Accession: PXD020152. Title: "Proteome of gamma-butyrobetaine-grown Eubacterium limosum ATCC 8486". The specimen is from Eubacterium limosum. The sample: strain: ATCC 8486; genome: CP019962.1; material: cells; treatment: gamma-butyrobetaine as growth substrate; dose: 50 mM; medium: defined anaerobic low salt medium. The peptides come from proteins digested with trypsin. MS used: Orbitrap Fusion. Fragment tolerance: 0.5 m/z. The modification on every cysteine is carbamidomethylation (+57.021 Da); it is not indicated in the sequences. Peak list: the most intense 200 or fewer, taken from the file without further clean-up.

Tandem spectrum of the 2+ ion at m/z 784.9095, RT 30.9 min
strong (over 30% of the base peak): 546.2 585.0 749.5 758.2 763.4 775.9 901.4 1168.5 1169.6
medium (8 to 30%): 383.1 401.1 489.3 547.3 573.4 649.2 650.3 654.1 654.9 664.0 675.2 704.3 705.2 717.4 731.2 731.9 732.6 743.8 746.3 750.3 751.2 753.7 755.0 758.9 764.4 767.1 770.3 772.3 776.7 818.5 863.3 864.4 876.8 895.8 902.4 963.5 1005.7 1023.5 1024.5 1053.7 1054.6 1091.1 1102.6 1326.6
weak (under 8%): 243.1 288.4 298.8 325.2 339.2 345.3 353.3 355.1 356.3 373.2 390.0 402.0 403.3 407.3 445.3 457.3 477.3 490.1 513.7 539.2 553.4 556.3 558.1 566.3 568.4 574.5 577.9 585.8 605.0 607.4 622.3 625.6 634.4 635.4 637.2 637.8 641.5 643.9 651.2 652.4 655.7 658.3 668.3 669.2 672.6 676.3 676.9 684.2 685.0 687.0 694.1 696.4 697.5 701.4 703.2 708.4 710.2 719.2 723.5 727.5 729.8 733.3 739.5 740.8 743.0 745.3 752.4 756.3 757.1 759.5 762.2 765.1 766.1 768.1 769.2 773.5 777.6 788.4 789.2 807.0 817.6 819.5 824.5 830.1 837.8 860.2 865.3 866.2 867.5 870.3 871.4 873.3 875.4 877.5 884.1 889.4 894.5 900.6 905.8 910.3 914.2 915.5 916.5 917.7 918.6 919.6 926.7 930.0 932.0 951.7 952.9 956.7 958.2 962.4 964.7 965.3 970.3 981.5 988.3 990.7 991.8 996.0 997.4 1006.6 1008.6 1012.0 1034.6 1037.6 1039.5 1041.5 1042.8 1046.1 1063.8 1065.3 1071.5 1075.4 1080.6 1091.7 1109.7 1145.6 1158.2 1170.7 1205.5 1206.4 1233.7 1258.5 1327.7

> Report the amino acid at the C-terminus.
Arginine, i.e. R.

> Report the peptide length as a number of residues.
Residue count: 15.

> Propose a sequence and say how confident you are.
LEGTPGLILEGPCGR - very high, 99%

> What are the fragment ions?
* 243.1 = b2
* 373.2 = a4
* 383.1 = b4-18
* 401.1 = b4
* 402.0 = b4 M+1
* 489.3 = y4
* 490.1 = y4 M+1
* 546.2 = y5
* 547.3 = y5 M+1
* 585.0 = y11^2
* 650.3 = b7-18
* 651.2 = b7-18 M+1
* 664.0 = y13^2
* 668.3 = b7
* 675.2 = y6
* 676.3 = y6 M+1
* 763.4 = b8-18
* 764.4 = b8-18 M+1
* 770.3 = y7-18
* 775.9 = prec-18^2
* 894.5 = b9
* 901.4 = y8
* 902.4 = y8 M+1
* 1023.5 = b10
* 1024.5 = b10 M+1
* 1071.5 = y10
* 1080.6 = b11
* 1168.5 = y11
* 1169.6 = y11 M+1
* 1326.6 = y13
* 1327.7 = y13 M+1

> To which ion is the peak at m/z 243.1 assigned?
m/z 243.1 = b2; the first 2 residues (LE), charge 1+.